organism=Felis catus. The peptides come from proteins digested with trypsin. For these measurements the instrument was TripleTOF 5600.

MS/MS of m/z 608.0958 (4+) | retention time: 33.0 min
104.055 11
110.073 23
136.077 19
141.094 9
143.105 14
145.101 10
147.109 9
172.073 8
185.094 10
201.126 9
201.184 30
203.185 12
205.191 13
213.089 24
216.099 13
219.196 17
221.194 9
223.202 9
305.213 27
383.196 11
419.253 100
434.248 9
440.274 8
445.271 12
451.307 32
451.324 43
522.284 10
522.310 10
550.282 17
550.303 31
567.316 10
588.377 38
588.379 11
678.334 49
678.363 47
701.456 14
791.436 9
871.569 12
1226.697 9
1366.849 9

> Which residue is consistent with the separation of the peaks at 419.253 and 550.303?
Taking the difference yields 131.050, in agreement with methionine (M), residue mass 131.040.

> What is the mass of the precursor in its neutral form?
2428.354 Da, calculated as (m/z − 1.00728) × 4.

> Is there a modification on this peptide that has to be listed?
Yes, record an iTRAQ 8-plex tag on the N-terminus and an iTRAQ 8-plex tag on K17.

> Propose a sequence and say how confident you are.
[+304.2054]-NMQLGNTPDLGIGLLHK[+304.2054]
Match probability: 99%
Next best: -

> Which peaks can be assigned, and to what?
- y1, 451.324
- y2, 588.377
- y3, 701.456
- y5, 871.569
- y10, 1366.849
- b1, 419.253
- b2, 550.303
- b3, 678.363
- b4, 791.436
- a2, 522.310
- int(GN), 172.073
- int(PD-CO), 185.094
- int(PD), 213.089
- int(NT), 216.099
- int(PDLG), 383.196
- immonium M, 104.055
- immonium H, 110.073
- whole tag, 305.213

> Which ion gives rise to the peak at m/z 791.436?
The peak at m/z 791.436 is b4: the first 4 residues (NMQL), charge 1+.

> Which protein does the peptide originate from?
Intersectin 2 (ITSN2, A0ABI7WXV8), residues 602 to 618.